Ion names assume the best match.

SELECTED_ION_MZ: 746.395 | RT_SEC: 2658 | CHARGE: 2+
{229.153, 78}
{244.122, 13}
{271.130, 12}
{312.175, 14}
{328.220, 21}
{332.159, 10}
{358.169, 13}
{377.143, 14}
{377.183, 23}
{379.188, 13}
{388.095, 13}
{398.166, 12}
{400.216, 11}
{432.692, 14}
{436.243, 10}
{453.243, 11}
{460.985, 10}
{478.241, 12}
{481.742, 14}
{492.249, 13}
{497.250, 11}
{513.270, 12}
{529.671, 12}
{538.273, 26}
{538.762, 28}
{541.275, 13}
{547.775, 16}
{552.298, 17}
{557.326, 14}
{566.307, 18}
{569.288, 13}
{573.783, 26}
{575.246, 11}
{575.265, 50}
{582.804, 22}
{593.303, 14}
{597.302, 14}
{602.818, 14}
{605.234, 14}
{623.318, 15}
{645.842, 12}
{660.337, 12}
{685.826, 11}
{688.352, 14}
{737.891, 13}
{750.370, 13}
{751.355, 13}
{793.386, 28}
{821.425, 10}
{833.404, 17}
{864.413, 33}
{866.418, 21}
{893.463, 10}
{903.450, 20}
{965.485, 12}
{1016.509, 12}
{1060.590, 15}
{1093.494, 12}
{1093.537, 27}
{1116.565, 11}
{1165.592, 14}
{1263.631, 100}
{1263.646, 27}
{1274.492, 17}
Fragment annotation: 229.153 is y2, 328.220 is y3, 332.159 is int. PYA, 538.273 is b11-H2O 2+, 538.762 is b11-NH3 2+, 557.326 is y6, 573.783 is b12-H2O 2+, 623.318 is b13-H2O 2+, 737.891 is precursor-NH3 2+, 793.386 is b7, 864.413 is b8, 1093.537 is b11, 1263.631 is b13
Peptide candidates:
- DKPYAFAAAGTAVPL (leaning)

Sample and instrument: The material is from Caulobacter vibrioides NA1000. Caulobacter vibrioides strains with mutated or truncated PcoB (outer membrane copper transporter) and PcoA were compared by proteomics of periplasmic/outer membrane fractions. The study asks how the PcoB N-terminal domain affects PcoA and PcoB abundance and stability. Conditions of this sample: strain: NA1000; medium: PYE. The proteins underwent trypsin digestion. Source instrument: timsTOF Pro.